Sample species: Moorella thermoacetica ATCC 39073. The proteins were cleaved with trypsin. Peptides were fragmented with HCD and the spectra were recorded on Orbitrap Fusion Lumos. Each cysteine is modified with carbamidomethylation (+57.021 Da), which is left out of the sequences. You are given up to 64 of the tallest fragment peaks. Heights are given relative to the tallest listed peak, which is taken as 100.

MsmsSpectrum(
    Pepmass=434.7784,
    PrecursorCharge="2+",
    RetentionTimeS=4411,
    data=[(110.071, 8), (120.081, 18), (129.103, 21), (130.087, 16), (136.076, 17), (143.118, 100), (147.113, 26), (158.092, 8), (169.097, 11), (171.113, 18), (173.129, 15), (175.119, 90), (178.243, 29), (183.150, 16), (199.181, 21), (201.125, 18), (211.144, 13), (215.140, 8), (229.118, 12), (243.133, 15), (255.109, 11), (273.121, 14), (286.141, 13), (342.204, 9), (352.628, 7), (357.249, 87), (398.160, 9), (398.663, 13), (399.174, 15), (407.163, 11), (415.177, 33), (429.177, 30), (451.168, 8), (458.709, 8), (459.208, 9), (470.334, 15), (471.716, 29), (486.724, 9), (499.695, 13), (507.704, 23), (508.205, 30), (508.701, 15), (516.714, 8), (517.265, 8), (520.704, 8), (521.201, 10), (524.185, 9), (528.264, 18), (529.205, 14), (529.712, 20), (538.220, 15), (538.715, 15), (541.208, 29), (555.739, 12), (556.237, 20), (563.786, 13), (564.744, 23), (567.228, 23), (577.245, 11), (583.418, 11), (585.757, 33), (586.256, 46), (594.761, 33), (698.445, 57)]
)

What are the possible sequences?
1) GLDLLPIK - 99%

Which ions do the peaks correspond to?
y1-H2O+ at 129.103, y1-NH3+ at 130.087, a2+ at 143.118, y1+ at 147.113, b2+ at 171.113, b3+ at 286.141, int(LDL) at 342.204, y3+ at 357.249, y4+ at 470.334, y5+ at 583.418, y6+ at 698.445

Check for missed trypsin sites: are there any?
No missed sites.

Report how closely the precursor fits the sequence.
The calculated value is m/z 434.7788, and the resulting error is -0.8 ppm.

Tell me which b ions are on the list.
b2 and b3.